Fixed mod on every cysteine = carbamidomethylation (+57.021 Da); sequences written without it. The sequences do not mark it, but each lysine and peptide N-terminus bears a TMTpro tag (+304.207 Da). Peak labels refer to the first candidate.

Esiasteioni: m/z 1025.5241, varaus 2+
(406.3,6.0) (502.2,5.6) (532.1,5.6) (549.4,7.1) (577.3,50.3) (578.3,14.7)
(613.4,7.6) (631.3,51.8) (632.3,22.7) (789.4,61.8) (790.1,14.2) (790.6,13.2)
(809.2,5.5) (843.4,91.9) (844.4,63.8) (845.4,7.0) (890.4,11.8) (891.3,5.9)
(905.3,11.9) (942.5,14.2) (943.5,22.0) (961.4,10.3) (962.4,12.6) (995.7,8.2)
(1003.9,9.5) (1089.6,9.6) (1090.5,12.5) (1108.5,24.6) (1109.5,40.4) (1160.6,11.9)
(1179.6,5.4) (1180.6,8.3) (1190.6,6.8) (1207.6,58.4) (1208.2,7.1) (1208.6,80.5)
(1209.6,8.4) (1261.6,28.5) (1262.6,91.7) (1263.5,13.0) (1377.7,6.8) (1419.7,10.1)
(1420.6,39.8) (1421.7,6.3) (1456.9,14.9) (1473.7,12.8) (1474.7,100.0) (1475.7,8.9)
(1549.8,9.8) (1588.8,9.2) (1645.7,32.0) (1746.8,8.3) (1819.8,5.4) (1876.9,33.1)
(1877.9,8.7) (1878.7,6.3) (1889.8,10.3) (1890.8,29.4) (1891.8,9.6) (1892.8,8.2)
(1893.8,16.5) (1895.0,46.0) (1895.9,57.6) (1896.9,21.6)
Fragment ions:
502.2  y4
631.3  y5 +E
843.4  y7 +PD
942.5  y8 +V
1089.6  y9 +F
1160.6  y10 +A
1261.6  y11 +T
1473.7  y13 +PD
406.3  b1 +T
577.3  b3 +GN
789.4  b5 +PD
890.4  b6 +T
961.4  b7 +A
1108.5  b8 +F
1207.6  b9 +V
1419.7  b11 +PD
613.4  y5-H2O
943.5  b7-H2O
1090.5  b8-H2O
1190.6  b9-NH3
549.4  a3
1179.6  a9
578.3  b3 M+1
632.3  y5 M+1
844.4  y7 M+1
891.3  b6 M+1
Sequence: TGNPDTAFVPDEIVDR - 99%
Modifications: only the fixed ones | Chemical formula: C83[13C]7H141N21[15N]2O31 | Theoretical neutral mass: 2049.0339 Da | Precursor mass error: -0.1 ppm | Cleavages seen: 9 of 15 | Source protein: N5,N10-methylenetetrahydromethanopterin reductase-related protein (KY5_6757, A0A291QK15)

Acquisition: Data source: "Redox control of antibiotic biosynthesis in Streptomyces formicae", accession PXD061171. Sampled organism(s): Streptomyces formicae. Recorded for this sample: material: whole-cell biomass; medium: SFM agar; time: 5 days growth. Digestion of the proteins employed trypsin. Instrument: Orbitrap Eclipse (fragmentation by CID). Expect fragment mass errors of up to 0.5 m/z.